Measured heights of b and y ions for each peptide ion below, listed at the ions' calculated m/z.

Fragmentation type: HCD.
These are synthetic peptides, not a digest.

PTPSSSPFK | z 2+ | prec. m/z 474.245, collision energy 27
[
    147.113(31) = y1
    199.108(41) = b2
    375.195(47) = y7(2+)
    425.719(13) = y8(2+)
    652.330(10) = y6
    749.383(100) = y7
    850.430(14) = y8
]

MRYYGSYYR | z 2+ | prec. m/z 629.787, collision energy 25
[
    175.119(59) = y1
    288.149(39) = b2
    338.182(4) = y2
    451.212(8) = b3
    501.246(4) = y3
    564.267(15) = y8(2+)
    588.278(9) = y4
    614.276(13) = b4
    645.299(34) = y5
    758.329(13) = b6
    808.362(29) = y6
    921.392(43) = b7
    971.426(100) = y7
    1084.456(54) = b8
]

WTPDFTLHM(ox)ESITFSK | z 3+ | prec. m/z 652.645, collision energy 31
[
    147.113(45) = y1
    234.145(41) = y2
    288.134(50) = b2
    298.176(6) = y5(2+)
    381.213(23) = y3
    482.261(24) = y4
    548.261(20) = y9(2+)
    604.803(8) = y10(2+)
    655.326(11) = y11(2+)
    682.377(10) = y6
    728.861(28) = y12(2+)
    786.374(19) = y13(2+)
    811.420(13) = y7
    834.901(100) = y14(2+)
    885.424(10) = y15(2+)
    958.455(16) = y8
    1095.514(19) = y9
    1208.598(8) = y10
]

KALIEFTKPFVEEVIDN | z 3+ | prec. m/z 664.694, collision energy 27
[
    133.061(96) = y1
    200.139(3) = b2
    248.088(100) = y2
    313.223(10) = b3
    361.172(12) = y3
    426.307(20) = b4
    555.350(15) = b5
    637.879(7) = b11(2+)
    702.400(21) = b12(2+)
    702.419(21) = b6
    766.922(52) = b13(2+)
    803.466(28) = b7
    816.456(71) = b14(2+)
    872.998(11) = b15(2+)
    930.511(29) = b16(2+)
]

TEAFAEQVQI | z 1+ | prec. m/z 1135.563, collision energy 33
[
    132.102(1) = y1
    231.098(46) = b2
    260.160(17) = y2
    302.135(100) = b3
    359.229(5) = y3
    449.203(26) = b4
    487.287(2) = y4
    520.240(24) = b5
    649.283(20) = b6
    777.341(12) = b7
    876.410(7) = b8
]

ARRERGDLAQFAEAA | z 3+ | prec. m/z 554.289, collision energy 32
[
    161.092(33) = y2
    228.146(1) = b2
    257.148(1) = b4(2+)
    290.135(2) = y3
    335.199(4) = b5(2+)
    361.172(1) = y4
    363.710(1) = b6(2+)
    384.247(5) = b3
    421.223(13) = b7(2+)
    477.765(1) = b8(2+)
    513.284(9) = b9(2+)
    513.289(9) = b4
    577.313(65) = b10(2+)
    650.847(54) = b11(2+)
    686.366(63) = b12(2+)
    750.887(100) = b13(2+)
    786.406(9) = b14(2+)
    795.411(1) = y14(2+)
    841.439(1) = b7
]

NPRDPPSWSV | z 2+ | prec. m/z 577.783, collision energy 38
[
    118.086(28) = y1
    205.118(67) = y2
    290.646(6) = b5(2+)
    339.172(4) = b6(2+)
    368.204(15) = b3
    483.231(100) = b4
    580.284(30) = b5
    672.335(7) = y6
    677.337(3) = b6
    764.369(81) = b7
    943.463(4) = y8
    950.448(17) = b8
    1037.480(5) = b9
]

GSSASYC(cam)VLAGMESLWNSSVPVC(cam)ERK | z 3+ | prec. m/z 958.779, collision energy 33
[
    145.061(3) = b2
    147.113(1) = y1
    232.093(3) = b3
    303.130(3) = b4
    303.214(6) = y2
    390.162(5) = b5
    394.708(8) = y6(2+)
    432.257(3) = y3
    553.225(2) = b6
    588.296(3) = y10(2+)
    592.287(11) = y4
    681.335(3) = y11(2+)
    691.356(4) = y5
    737.877(2) = y12(2+)
    781.393(3) = y13(2+)
    788.408(100) = y6
    845.914(2) = y14(2+)
    887.477(10) = y7
    911.435(2) = y15(2+)
    925.408(1) = b9
    939.945(9) = y16(2+)
    974.509(12) = y8
    975.464(12) = y17(2+)
    1032.006(9) = y18(2+)
    1061.541(15) = y9
    1081.540(4) = y19(2+)
    1161.556(7) = y20(2+)
    1175.584(23) = y10
    1243.087(3) = y21(2+)
    1286.603(5) = y22(2+)
    1361.663(20) = y11
    1474.747(4) = y12
    1561.779(6) = y13
    1690.822(3) = y14
    1878.884(3) = y16
    1949.921(2) = y17
]